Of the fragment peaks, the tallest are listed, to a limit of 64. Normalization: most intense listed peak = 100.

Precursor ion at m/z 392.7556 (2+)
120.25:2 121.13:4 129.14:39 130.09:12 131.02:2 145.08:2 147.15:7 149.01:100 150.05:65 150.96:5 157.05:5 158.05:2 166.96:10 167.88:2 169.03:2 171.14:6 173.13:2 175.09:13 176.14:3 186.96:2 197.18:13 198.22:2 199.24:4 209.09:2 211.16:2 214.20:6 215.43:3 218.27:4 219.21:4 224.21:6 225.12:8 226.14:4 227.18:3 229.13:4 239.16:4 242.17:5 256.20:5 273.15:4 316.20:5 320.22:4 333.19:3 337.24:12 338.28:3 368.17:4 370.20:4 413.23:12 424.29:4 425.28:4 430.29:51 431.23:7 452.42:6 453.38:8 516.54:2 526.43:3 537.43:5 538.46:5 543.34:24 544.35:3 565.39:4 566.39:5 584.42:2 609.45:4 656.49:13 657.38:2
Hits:
  KLIPTGR | very high, 99%
Monoisotopic mass: 783.4967 Da
Intensity explained: 30%
Cleavages seen: 5 of 6
Organism: Mycolicibacterium smegmatis
Precursor neutral mass: 783.497 Da
Residues the ladder does not order: T5-G6
Annotation: 175.09 -> y1; 224.21 -> b2-H2O; 225.12 -> b2-NH3; 242.17 -> b2; 316.20 -> y3-NH3; 333.19 -> y3; 337.24 -> b3-H2O; 413.23 -> y4-NH3; 430.29 -> y4; 431.23 -> y4+i; 452.42 -> b4; 543.34 -> y5; 544.35 -> y5+i; 656.49 -> y6; 657.38 -> y6+i

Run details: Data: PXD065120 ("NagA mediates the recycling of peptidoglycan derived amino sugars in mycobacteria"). In terms of species, the sample is from Mycolicibacterium smegmatis. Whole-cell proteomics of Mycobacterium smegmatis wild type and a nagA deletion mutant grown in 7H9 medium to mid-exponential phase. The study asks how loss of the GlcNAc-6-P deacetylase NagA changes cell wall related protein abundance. Recorded for this sample: material: whole cells; medium: Middlebrook 7H9; time: mid-exponential phase (OD600 0.8); genotype: nagA deletion mutant. Proteins were proteolysed with trypsin. MS/MS acquired on Orbitrap Fusion. MS2 resolution: low (0.5 m/z tolerance).